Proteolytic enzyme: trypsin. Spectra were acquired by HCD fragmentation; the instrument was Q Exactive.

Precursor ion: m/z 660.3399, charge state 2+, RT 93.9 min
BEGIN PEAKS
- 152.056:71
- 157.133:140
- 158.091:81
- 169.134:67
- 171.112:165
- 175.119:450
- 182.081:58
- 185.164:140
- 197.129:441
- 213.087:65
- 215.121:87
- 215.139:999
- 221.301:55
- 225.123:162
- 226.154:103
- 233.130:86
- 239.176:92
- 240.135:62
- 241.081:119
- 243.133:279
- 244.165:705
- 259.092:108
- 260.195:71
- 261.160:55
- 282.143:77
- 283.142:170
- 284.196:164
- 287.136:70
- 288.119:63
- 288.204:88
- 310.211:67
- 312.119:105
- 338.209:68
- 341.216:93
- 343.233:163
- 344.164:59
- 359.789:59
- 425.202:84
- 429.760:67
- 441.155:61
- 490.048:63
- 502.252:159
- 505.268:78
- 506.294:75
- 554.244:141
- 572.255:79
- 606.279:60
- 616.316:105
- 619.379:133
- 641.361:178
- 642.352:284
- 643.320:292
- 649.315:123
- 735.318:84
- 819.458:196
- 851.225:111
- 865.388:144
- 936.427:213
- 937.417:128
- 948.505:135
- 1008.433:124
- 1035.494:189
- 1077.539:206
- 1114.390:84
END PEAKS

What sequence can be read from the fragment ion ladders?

The precursor ion (m/z 660.3399, charge 2+) has a neutral mass of 1318.665 Da.

y ions: C-terminus first, starting mass water plus a proton (19.018):
y2 244.165: +225.147 = a gap, perhaps K + P
y3 343.233: +99.068 = V
y4 506.294: +163.061 = Y
y5 619.379: +113.085 = L/I
y7 819.458: +200.079 = a gap, perhaps A + E
y8 948.505: +129.047 = E
y9 1077.539: +129.034 = E
Difference between MH+ and the last y ion: 242.13 = a gap, perhaps E + L/I, or K + N

Here is the b series, read from the N-terminus and starting from a proton (1.007):
b2 243.133: +242.126 = a gap, perhaps E + L/I, or K + N
b? 572.255: +329.122 = residues not identified by this step

Across the two ladders, b 572.255 to the complement of y 819.458: 71.03 = A
Across the two ladders, b 572.255 to the complement of y 619.379: 129.05 = E

Together the steps give [242.126]EEAELYV[225.147], with each open stretch written as its mass. Any L could be I.

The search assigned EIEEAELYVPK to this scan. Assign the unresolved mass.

242.126: EI, 242.127 by calculation
225.147: PK, 225.148 by calculation
Total: 1318.666 Da calculated, 1318.665 Da from the precursor.

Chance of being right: 99%
What each peak is: a2 at 215.139, b2-18 at 225.123, y2-18 at 226.154, b2 at 243.133, y2 at 244.165, y3 at 343.233, y4 at 506.294, b5-18 at 554.244, b5 at 572.255, y5 at 619.379, y7 at 819.458, y8 at 948.505, y9 at 1077.539